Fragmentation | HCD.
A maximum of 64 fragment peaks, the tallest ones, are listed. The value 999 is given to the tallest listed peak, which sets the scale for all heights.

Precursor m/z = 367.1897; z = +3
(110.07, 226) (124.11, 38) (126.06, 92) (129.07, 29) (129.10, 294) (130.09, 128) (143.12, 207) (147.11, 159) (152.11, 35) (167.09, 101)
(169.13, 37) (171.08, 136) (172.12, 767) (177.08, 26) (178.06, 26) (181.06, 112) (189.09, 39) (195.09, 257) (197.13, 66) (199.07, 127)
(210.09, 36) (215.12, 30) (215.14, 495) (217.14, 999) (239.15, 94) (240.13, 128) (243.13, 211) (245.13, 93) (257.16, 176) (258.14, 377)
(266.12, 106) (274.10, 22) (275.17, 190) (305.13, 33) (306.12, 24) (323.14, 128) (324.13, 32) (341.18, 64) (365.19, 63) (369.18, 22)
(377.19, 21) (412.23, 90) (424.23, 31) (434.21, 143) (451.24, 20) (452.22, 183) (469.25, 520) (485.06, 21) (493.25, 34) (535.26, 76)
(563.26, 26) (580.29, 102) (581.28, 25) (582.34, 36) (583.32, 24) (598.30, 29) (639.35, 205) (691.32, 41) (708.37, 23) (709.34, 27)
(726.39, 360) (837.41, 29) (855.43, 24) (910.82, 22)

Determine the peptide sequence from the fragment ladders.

From precursor m/z 367.1897 and charge 3+, the neutral mass comes to 1098.547 Da.

Start at 19.018 (water plus a proton) and follow the y series from the C-terminus:
y1 147.11: +128.09 = K
y2 275.17: +128.06 = Q
y3 412.23: +137.06 = H
y4 469.25: +57.02 = G
y5 582.34: +113.09 = L/I
y6 639.35: +57.01 = G
y7 726.39: +87.04 = S
y8 855.43: +129.04 = E
Gap between the last y ion and the whole peptide (MH+): 244.12 = a gap that could be F + P, or L/I + M

Together the steps give {244.12}ESGLGHQK, with each open stretch written as its mass. Leu and Ile weigh the same, so both are written L.

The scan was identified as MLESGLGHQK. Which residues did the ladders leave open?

Gap 244.12 -> ML (244.125)
Its calculated mass is 1098.549 Da, and the precursor gives 1098.547.

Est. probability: 99%
Peaks accounted for: 110.07 immonium H; 129.10 y(1)-H2O; 130.09 y(1)-NH3; 147.11 y(1); 167.09 internal GH-CO; 195.09 internal GH; 215.14 internal LE-CO; 217.14 a(2); 243.13 internal LE; 245.13 b(2); 257.16 y(2)-H2O; 258.14 y(2)-NH3; 266.12 internal HQ; 274.10 internal ESG; 275.17 y(2); 323.14 internal GHQ; 365.19 internal GLGH; 412.23 y(3); 451.24 y(4)-H2O; 452.22 y(4)-NH3; 469.25 y(4); 582.34 y(5); 639.35 y(6); 708.37 y(7)-H2O; 726.39 y(7); 837.41 y(8)-H2O; 855.43 y(8)